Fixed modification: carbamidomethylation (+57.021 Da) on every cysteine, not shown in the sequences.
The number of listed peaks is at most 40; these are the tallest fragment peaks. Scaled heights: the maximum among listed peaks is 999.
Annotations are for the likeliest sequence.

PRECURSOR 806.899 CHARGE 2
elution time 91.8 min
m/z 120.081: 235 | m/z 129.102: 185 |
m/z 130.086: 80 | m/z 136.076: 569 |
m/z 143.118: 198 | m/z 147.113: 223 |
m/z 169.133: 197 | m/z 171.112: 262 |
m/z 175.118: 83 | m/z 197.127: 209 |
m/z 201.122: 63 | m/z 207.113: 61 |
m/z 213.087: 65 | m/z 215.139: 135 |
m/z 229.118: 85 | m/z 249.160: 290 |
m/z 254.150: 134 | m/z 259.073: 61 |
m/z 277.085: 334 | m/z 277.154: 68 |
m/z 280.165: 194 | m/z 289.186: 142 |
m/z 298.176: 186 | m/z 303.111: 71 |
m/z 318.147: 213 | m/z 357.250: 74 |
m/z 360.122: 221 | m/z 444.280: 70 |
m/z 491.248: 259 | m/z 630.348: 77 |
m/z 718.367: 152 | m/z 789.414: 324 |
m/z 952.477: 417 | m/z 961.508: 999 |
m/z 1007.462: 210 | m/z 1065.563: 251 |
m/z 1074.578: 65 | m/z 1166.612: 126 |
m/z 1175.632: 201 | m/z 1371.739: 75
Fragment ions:
136.076	immonium Y
952.477	y9
277.085	internal M[Oxidation]E
789.414	y8
249.160	internal IY-CO
171.112	b2
491.248	y5
1065.563	y10
147.113	y1
318.147	b3
197.127	internal TI-H2O
143.118	a2
129.102	y1-H2O
718.367	y7
289.186	y3
215.139	internal TI
254.150	b3-CH4SO
1166.612	y11
130.086	y1-NH3
277.154	internal IY
201.122	y2-NH3
259.073	internal M[Oxidation]E-H2O
Leading candidate: GIM[Oxidation]ETIYANISDAAK - 99%
Molecular formula: C69H113N17O25S | Calculated mass: 1611.7814 Da | Matched intensity: 60% | Precursor neutral mass: 1611.783 Da | Residues the ladder does not order: G1-I2, N9-I10, S11-D12

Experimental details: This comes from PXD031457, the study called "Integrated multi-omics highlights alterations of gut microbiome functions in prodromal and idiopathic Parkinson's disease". Conditions of this sample: organism: human gut metagenome; material: feces. Proteolytic enzyme: trypsin. Instrument = Q Exactive HF.